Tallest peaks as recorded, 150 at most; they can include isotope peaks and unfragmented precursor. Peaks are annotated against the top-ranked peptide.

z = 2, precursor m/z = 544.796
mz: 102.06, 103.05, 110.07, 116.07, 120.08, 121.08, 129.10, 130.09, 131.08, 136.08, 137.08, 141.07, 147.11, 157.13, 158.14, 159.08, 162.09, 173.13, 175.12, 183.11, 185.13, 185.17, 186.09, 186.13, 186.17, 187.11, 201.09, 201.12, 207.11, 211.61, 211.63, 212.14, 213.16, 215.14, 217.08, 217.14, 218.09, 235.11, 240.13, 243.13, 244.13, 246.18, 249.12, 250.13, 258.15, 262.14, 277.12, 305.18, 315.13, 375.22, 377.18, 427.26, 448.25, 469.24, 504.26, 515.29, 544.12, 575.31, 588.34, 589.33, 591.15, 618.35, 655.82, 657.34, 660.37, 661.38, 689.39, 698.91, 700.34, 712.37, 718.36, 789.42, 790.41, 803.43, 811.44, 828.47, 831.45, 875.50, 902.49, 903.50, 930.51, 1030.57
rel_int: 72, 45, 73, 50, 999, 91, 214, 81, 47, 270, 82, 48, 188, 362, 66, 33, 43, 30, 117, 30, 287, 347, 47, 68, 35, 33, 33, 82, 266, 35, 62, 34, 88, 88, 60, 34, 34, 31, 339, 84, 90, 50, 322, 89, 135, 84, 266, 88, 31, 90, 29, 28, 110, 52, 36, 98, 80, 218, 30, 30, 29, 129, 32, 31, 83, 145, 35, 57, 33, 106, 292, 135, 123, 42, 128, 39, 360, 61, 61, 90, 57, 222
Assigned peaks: 147.11 y1 +K | 262.14 y2 +D | 375.22 y3 +L | 504.26 y4 +E | 575.31 y5 +A | 718.36 y6 +E[Methyl] | 831.45 y7 +I | 930.51 y8 +V | 159.08 b2 +GT | 258.15 b3 +V | 129.10 y1-H2O | 130.09 y1-NH3 | 141.07 b2-H2O | 240.13 b3-H2O | 131.08 a2 | 427.26 int. VIE[Methyl]A | 102.06 imm E
Peptide matches:
- GTVIE[Methyl]AELDK [90%]
Calculated monoisotopic mass: 1087.5761 Da | Matched intensity: 25% | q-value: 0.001 | Source protein: Translation initiation factor IF-2 (infB, P17889) | Location: 395-404 | Protein's organism: Bacillus subtilis | Neutral mass: 1087.577 Da

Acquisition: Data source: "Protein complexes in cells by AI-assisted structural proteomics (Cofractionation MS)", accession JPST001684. Organism of origin: Bacillus subtilis subsp. subtilis str. 168. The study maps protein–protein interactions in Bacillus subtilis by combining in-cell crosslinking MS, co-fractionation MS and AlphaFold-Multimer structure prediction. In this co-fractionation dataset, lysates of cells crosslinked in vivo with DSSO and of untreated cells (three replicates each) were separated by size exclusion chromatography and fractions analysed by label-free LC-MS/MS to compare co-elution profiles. Recorded for this sample: strain: 168. Proteolysis: trypsin. Run on Q Exactive.